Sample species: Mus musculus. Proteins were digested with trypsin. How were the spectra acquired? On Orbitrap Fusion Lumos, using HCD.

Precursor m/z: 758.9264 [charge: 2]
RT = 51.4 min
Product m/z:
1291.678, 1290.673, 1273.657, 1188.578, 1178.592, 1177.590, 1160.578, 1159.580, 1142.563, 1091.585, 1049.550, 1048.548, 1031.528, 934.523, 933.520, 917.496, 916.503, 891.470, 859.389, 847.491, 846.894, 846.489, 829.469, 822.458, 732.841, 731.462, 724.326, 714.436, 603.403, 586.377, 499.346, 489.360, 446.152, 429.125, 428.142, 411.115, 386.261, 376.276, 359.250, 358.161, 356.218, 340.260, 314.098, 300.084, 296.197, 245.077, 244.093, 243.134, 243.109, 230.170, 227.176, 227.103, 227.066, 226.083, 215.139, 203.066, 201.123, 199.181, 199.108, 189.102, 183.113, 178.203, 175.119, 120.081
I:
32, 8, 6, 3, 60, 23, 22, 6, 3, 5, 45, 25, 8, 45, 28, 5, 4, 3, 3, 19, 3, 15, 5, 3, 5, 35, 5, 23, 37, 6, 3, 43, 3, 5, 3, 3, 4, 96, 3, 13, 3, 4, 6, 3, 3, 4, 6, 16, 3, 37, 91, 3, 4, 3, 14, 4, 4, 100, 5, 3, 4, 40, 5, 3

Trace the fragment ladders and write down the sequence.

The 2+ precursor ion, m/z 758.9264, has neutral mass 1515.838 Da.

y series from the C-terminal end, starting value H2O + H+ (19.018):
y1 376.276: +357.258 = K(+229.16)
y2 489.360: +113.084 = L/I
y3 603.403: +114.043 = N
y4 731.462: +128.059 = Q
y5 846.489: +115.027 = D
y6 933.520: +87.031 = S
y7 1048.548: +115.028 = D
y8 1177.590: +129.042 = E
y9 1290.673: +113.083 = L/I
MH+ - last y ion: 226.17 = possibly L/I + L/I

The b ladder begins at 1.007 (a proton) and is read from the N-terminus:
b2 227.176: +226.169 = possibly L/I + L/I
b3 340.260: +113.084 = L/I

That gives <226.169>LEDSDQNLK[TMT6plex]; these steps do not settle the rest. L = Leu or Ile.

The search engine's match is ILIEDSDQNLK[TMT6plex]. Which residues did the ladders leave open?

226.169 Da is IL, whose residues add up to 226.168.
Total: 1515.835 Da calculated, 1515.838 Da from the precursor.

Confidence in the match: 0.99
Assignments:
376.276	y1+ +K[TMT6plex]
489.360	y2+ +L
603.403	y3+ +N
731.462	y4+ +Q
846.489	y5+ +D
933.520	y6+ +S
1048.548	y7+ +D
1177.590	y8+ +E
1290.673	y9+ +I
227.176	b2+ +IL
340.260	b3+ +I
359.250	y1-NH3+
586.377	y3-NH3+
714.436	y4-NH3+
829.469	y5-NH3+
916.503	y6-NH3+
1031.528	y7-NH3+
1159.580	y8-H2O+
1273.657	y9-NH3+
199.181	a2+
203.066	internal DS
215.139	internal IE-CO
227.066	internal ED-H2O
243.109	internal QN
243.134	internal IE
244.093	internal DQ
245.077	internal ED
356.218	internal LIE
358.161	internal IED
446.152	internal DSDQ
230.170	cleaved tag